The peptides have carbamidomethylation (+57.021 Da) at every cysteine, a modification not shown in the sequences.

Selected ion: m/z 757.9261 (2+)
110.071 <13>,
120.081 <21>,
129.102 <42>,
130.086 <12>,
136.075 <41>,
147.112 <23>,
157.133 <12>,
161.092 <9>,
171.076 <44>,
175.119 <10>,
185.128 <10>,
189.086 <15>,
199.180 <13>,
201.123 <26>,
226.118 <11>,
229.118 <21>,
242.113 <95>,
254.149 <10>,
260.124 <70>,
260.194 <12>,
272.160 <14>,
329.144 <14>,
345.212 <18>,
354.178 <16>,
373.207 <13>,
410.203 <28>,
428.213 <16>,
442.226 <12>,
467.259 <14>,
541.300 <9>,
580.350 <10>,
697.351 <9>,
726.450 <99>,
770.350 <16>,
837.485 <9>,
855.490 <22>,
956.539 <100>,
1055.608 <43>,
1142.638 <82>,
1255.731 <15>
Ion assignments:
y1 +K: 147.112
y2 +L: 260.194
y6: 726.450
y7 +E: 855.490
y8 +T: 956.539
y9 +V: 1055.608
y10 +S: 1142.638
y11 +L: 1255.731
b2 +TS: 189.086
b3 +A: 260.124
b4 +L: 373.207
y1-H2O: 129.102
y1-NH3: 130.086
y7-H2O: 837.485
b2-H2O: 171.076
b3-H2O: 242.113
b5-H2O: 442.226
b6-H2O: 541.300
a2: 161.092
a4: 345.212
internal AL-CO: 157.133
internal AL: 185.128
internal LS: 201.123
internal PQ: 226.118
internal SAL-H2O: 254.149
internal SAL: 272.160
internal PQQ: 354.178
internal PQQL: 467.259
Sequence: TSALSVTEPQQLLK
Conf.: 0.99
Molecular formula: C66H115N17O23; Calculated monoisotopic mass: 1513.8352 Da; Precursor error: +1.6 ppm; Share of listed intensity explained: 80%; Backbone bonds with an ion: 9 of 13; Precursor neutral mass: 1513.838 Da

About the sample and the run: This sample is of Nasonia vitripennis origin. enzyme=trypsin. The mass spectrometer was Q Exactive HF.